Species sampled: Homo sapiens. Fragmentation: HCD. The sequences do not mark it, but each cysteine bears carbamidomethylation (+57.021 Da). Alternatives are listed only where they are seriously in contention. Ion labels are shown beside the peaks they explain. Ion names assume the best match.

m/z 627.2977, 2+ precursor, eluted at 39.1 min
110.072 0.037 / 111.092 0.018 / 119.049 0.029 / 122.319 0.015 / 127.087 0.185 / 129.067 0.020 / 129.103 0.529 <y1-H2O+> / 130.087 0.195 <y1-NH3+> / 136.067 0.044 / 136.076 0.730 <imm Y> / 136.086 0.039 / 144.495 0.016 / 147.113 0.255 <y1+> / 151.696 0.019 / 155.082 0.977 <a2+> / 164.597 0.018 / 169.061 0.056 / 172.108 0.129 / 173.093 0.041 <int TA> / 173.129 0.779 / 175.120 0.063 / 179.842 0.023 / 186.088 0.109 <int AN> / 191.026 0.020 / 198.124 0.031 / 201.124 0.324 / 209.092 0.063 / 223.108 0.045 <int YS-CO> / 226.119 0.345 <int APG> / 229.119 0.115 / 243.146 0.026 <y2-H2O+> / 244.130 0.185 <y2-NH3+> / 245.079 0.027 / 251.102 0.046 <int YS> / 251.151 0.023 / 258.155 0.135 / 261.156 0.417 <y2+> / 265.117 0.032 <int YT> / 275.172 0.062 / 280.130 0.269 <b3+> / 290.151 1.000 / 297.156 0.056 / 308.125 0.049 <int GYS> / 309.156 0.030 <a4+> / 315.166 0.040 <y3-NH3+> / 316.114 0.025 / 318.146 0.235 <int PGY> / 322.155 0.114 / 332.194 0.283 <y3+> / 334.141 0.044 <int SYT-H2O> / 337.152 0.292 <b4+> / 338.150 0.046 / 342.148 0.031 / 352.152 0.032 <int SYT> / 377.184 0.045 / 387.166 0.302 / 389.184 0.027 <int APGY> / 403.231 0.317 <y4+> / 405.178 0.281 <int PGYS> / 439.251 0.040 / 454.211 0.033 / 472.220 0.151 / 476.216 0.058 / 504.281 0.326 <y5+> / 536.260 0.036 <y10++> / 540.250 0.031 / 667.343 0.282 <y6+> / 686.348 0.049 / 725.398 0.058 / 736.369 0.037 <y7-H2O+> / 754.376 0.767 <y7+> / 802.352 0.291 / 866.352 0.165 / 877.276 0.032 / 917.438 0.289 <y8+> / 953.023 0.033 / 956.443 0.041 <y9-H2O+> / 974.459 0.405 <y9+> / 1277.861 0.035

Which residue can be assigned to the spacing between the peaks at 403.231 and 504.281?
Delta = 101.050; match: threonine (T) (residue mass 101.048).

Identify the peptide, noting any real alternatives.
[-17.0265]-QAPGYSYTAANK
Chance of being right: 99%

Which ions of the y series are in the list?
y1, y2, y3, y4, y5, y6, y7, y8, y9 and y10.